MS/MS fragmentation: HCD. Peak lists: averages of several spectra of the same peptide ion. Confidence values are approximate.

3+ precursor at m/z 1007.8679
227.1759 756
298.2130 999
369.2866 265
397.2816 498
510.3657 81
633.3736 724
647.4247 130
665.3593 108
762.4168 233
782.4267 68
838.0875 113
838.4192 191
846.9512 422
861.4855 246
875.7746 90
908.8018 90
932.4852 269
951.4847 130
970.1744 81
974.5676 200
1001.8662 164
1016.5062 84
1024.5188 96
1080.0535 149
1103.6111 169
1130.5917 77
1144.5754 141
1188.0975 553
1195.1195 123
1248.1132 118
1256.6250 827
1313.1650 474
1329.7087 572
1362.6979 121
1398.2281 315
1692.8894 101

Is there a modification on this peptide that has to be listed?
Modifications to report: none.

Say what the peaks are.
y5 = 633.3736, y6 +E = 762.4168, y7 +V = 861.4855, y8 +L = 974.5676, y9 +E = 1103.6111, y11 +PE = 1329.7087, y11(2+) = 665.3593, y16(2+) = 951.4847, y18(2+) +KE = 1080.0535, y19(2+) +E = 1144.5754, y20(2+) +S = 1188.0975, y21(2+) +H = 1256.6250, y22(2+) +I = 1313.1650, y23(2+) +V = 1362.6979, y23(3+) = 908.8018, y24(2+) +A = 1398.2281, y24(3+) = 932.4852, y25(3+) +I = 970.1744, b2 +II = 227.1759, b3 +A = 298.2130, b4 +V = 397.2816, b5 +I = 510.3657, b6 +H = 647.4247, b14(2+) = 782.4267, b15 +E = 1692.8894, b15(2+) = 846.9512, b18(2+) +PEE = 1024.5188, b20(2+) +LV = 1130.5917, b21(2+) +E = 1195.1195, y21-NH3(2+) = 1248.1132, a4 = 369.2866, precursor-H2O(3+) = 1001.8662

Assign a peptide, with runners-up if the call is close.
1) IIAVIHSEKERESAEPEELVEPFLTR (almost certain, 99%)